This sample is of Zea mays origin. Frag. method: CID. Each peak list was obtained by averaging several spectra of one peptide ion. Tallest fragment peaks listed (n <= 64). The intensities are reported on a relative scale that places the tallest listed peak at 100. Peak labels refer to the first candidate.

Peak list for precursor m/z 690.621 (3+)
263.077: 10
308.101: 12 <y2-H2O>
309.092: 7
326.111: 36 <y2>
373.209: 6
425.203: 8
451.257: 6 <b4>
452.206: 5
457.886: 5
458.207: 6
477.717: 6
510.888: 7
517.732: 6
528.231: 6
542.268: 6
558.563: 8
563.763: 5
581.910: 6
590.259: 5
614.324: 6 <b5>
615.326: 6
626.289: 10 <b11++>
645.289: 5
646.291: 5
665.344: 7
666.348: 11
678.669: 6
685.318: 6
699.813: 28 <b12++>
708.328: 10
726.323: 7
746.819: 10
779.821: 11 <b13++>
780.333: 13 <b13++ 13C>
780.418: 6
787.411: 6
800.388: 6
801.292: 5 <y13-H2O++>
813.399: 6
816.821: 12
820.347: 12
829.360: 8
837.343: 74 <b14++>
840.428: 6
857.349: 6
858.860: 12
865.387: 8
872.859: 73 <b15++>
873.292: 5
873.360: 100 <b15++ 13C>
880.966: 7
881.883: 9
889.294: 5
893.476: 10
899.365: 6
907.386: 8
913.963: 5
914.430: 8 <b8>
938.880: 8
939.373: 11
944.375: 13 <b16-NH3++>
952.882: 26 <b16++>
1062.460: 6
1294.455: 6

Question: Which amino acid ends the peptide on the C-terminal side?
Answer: Phenylalanine, F.

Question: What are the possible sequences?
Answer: LHSIYGNEAHEFC[+57.0215]DAC[+57.0215]F - 99%

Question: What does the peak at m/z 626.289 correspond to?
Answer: That peak, m/z 626.289, is b11++: the first 11 residues (LHSIYGNEAHE), charge 2+.

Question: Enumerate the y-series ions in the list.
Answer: y2.